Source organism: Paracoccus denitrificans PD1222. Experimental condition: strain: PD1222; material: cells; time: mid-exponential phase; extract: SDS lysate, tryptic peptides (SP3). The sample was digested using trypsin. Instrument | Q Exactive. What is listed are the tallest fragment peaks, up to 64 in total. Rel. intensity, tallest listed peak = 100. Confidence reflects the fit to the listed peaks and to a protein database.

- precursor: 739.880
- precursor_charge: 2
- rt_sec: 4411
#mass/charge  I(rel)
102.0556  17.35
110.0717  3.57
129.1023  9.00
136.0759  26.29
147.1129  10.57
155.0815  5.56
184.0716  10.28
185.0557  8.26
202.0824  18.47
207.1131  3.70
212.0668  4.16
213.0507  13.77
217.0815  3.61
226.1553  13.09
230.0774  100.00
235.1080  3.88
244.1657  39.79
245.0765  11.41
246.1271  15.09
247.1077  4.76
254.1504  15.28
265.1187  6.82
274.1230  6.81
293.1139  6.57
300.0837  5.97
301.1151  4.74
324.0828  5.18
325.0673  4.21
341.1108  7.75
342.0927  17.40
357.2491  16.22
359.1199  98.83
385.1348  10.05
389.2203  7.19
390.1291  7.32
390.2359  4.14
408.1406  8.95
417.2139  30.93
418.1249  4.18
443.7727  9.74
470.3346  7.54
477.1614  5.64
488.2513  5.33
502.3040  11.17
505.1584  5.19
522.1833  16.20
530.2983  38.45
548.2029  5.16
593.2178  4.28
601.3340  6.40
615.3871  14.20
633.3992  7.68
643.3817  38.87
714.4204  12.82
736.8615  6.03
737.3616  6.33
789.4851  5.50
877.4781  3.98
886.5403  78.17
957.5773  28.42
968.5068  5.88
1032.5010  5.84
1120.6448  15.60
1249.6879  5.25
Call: NDEYAPGVYILPK [very high]
Matched intensity: 81%
Backbone bonds with an ion: 10 of 12
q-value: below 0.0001
Protein match: Adenosylhomocysteinase (ahcY, A1B5H5)
Taxon: Paracoccus denitrificans
Observed mass: 1477.745 Da
Matched peaks: b2 (230.0774), b3 (359.1199), y8 (886.5403), y2 (244.1657), internal PGVYIL (643.3817), internal PGVYI (530.2983), internal PGVY (417.2139), y9 (957.5773), Imm-Y (136.0759), a2 (202.0824), b3-NH3 (342.0927), Imm-E (102.0556), y3 (357.2491), b4 (522.1833), y10 (1120.6448), internal PGV (254.1504), b2-NH3 (213.0507), y2-H2O (226.1553), internal DE (245.0765), y1 (147.1129), y8 2+ (443.7727), y1-H2O (129.1023), internal DEY (408.1406), b3-H2O (341.1108), y5 (633.3992), y4 (470.3346), internal DEY-H2O (390.1291), internal EY-CO (265.1187), internal EY (293.1139), internal PG (155.0815), y7 (789.4851), y11 (1249.6879), b4-NH3 (505.1584), b5 (593.2178), b2-H2O (212.0668), internal YIL (390.2359), internal YA (235.1080), internal YA-CO (207.1131), internal DE-CO (217.0815)